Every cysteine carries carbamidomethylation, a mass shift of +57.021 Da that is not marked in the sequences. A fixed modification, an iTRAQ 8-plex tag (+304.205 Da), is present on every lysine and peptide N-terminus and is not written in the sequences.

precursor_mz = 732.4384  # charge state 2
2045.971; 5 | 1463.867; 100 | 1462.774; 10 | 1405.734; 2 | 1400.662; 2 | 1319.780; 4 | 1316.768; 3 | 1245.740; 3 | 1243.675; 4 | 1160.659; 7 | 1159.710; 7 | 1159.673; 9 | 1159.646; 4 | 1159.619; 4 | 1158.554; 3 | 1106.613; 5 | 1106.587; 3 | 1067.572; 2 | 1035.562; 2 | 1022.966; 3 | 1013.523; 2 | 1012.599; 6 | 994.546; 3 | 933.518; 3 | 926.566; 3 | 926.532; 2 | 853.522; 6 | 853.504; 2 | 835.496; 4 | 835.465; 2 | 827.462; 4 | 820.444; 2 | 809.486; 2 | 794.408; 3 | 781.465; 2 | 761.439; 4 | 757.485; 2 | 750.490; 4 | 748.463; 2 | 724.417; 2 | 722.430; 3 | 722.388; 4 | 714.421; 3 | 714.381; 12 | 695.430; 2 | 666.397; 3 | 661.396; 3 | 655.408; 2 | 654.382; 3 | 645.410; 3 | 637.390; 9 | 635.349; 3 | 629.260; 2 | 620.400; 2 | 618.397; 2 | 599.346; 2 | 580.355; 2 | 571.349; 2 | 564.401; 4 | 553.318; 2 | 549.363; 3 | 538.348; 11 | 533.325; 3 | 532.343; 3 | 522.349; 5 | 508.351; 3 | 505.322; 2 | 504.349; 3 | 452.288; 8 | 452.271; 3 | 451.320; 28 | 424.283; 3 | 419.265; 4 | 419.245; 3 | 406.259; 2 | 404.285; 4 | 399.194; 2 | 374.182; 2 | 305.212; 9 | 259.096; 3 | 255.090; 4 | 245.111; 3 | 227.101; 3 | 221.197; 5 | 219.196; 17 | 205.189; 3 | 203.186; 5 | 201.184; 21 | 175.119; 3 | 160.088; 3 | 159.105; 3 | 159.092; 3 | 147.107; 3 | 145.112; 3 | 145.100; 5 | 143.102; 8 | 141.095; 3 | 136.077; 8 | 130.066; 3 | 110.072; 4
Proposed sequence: FFN(deam)LVSK
Confidence: 99%
Formula: C56[13C]14H110N14[15N]2O17; Precursor mass error: -1.6 ppm; Share of listed intensity explained: 37%; Bonds covered: 6 of 6; Observed mass: 1462.862 Da
Assigned peaks:
mz,ion
451.320,y(1)
538.348,y(2)
750.490,y(4)
1012.599,y(6)
452.288,b(1)
599.346,b(2)
714.381,b(3)
827.462,b(4)
926.532,b(5)
620.400,y(3)-17
424.283,a(1)
571.349,a(2)
1463.867,prec
305.212,whole tag

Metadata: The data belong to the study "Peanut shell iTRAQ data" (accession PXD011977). Sample: Arachis hypogaea. Experimental condition: run type: fraction series; material: shell; extract: high-pH reversed-phase peptide fraction; itraq channels: mixed treatment conditions. Proteins were digested with trypsin. Recorded on TripleTOF 5600.